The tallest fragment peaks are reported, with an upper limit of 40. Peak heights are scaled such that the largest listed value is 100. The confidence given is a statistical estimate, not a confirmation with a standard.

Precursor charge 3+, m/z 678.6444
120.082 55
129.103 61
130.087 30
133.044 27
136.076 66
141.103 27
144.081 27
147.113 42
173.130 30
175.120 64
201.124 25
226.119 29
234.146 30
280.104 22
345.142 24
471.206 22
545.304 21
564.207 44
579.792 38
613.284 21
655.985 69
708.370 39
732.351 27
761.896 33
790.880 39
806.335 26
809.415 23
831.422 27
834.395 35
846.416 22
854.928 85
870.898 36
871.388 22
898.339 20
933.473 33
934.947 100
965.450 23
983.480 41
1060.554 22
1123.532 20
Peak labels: 175.12 [y1]; 545.30 [y4]; 708.37 [y5]; 809.42 [y6]; 983.48 [y8]; 564.21 [b5]; 806.34 [b7]; 1123.53 [y10-H2O]; 136.08 [imm(Y)]
Candidate: [-17.0265]-QHEGELESSASSTYELQR, 90%
Modified residues: cyclisation to pyroglutamate on the N-terminus | Precursor error: +6.9 ppm | Matched intensity: 24% | Backbone bonds with an ion: 7 of 17 | From protein: Large ribosomal subunit protein P3z (RPP3A, Q9SVZ6) | Location: 19-36 | Taxon: Arabidopsis thaliana | Precursor neutral mass: 2032.911 Da | Residues whose order the peaks leave open: Q1-E5, L6-E7, S8-A10, E15-Q17

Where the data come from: Organism: Arabidopsis thaliana. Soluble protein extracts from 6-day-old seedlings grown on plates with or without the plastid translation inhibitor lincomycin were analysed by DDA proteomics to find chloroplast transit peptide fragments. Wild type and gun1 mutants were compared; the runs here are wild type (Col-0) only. Sample details: strain: Col-0; genotype: wild type; material: seedlings (cotyledons); treatment: none (no lincomycin); time: 6 days after sowing; extract: soluble protein fraction. Proteins were digested with trypsin. The instrument was Q Exactive.